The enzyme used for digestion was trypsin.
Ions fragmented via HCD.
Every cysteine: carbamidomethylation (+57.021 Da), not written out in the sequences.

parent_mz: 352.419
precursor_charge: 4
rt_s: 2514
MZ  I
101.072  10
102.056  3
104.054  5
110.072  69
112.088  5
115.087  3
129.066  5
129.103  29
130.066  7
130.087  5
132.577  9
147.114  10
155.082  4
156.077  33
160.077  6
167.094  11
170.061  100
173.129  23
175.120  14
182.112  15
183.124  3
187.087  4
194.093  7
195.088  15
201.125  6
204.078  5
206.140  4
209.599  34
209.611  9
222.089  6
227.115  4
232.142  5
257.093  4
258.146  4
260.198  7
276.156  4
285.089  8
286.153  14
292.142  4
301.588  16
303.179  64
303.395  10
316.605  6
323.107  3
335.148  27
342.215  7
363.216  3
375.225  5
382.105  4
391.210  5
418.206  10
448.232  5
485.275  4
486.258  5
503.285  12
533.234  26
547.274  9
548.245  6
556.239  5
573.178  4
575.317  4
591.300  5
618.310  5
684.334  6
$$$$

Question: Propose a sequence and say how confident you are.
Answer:
* HGPVGSGMKEEAAH - 0.99

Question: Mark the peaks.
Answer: imm. E (102.056), imm. M (104.054), imm. H (110.072), y1 (156.077), a2 (167.094), b2 (195.088), y2 (227.115), b3 (292.142), a4 (363.216), b4 (391.210), b5 (448.232), y5 (556.239), y6 (684.334)

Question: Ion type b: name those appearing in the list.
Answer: b2, b3, b4 and b5.

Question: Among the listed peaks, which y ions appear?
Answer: y1, y2, y5 and y6.

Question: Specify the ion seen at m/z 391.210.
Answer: m/z 391.210 is b4: the first 4 residues (HGPV), charge 1+.

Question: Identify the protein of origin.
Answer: NADH dehydrogenase [ubiquinone] 1 beta subcomplex subunit 10 (ND-PDSW, Q9VQR2), residues 146 to 159.